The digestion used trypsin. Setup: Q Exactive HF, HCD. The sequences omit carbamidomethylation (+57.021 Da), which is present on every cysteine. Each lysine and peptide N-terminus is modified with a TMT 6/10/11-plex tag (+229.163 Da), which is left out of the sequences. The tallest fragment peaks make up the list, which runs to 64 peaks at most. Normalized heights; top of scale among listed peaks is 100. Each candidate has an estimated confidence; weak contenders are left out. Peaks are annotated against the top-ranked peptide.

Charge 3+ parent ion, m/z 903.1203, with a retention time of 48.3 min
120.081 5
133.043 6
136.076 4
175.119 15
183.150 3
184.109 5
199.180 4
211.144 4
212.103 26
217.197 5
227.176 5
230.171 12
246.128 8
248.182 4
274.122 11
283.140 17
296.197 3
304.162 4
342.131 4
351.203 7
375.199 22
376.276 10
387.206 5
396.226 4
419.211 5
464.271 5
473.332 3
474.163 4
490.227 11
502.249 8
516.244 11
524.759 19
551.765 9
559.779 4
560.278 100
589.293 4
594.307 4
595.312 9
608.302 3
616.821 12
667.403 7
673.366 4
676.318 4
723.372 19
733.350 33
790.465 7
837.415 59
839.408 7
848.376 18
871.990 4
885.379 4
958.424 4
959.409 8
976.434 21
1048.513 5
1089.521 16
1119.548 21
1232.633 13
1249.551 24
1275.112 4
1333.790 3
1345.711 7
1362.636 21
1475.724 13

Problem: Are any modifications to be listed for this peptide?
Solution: Modifications to report: none.

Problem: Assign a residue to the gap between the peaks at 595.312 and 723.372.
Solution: gap=128.060; residue=glutamine (Q); residue mass=128.059

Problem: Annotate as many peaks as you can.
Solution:
y1 175.119
y2 304.162
y3 375.199
y4 490.227
y5 589.293
y7 733.350
y8 848.376
y9 976.434
y10 1089.521
y11 1249.551
y12 1362.636
y13 1475.724
b2 464.271
b3 595.312
b4 723.372
b5 837.415
b7 1048.513
b8 1119.548
b9 1232.633
b10 1345.711
y9-H2O 958.424
y9-NH3 959.409
NP-CO internal 184.109
II-CO internal 199.180
NP internal 212.103
II internal 227.176
LC-CO internal 246.128
LC internal 274.122
PNA internal 283.140
ILC internal 387.206
PNAI internal 396.226
immonium C(cam) 133.043
immonium Y 136.076
cleaved tag 230.171

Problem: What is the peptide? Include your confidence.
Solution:
  AYMQNPNAIILCIQDGSVDAER	0.99

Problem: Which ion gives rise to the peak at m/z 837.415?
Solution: The m/z 837.415 peak is b5, meaning the first 5 residues (AYMQN), charge 1+.